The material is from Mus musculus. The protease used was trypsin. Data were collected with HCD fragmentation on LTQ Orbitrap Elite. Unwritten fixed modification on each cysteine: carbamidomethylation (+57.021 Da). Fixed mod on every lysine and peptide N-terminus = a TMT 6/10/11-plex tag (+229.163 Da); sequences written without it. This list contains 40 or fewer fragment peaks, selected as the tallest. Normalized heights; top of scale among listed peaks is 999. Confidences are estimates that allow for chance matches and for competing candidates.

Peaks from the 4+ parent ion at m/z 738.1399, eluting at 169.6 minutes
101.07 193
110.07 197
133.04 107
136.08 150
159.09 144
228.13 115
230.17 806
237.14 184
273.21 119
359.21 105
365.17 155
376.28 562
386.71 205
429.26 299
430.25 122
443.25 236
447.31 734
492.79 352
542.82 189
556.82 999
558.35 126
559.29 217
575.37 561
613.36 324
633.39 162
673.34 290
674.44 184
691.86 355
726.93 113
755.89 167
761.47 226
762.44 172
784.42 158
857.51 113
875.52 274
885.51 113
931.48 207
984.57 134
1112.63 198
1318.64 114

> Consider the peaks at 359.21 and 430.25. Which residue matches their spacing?
The difference is 71.04, which corresponds to alanine (A), residue mass 71.04.

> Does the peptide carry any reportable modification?
Modifications to report: none.

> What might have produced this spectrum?
  EAENPREVLDQVCYRVEWAK	very strong, 99%

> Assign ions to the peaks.
immonium Q = 101.07; immonium C(cam) = 133.04; immonium Y = 136.08; immonium W = 159.09; tag ion = 230.17; b1 = 359.21; y1 = 376.28; b2 = 430.25; y2 = 447.31; b3 = 559.29; y3 = 633.39; b4 = 673.34; b10(2+) = 691.86; b11(2+) = 755.89; y4 = 762.44; y10(2+) = 784.42
Likely co-fragmented peptide: REEQIVQLLNSVQAK (3+), giving y3 = 575.37; y4 = 674.44; y5 = 761.47; y6 = 875.52; b6 = 984.57; b7 = 1112.63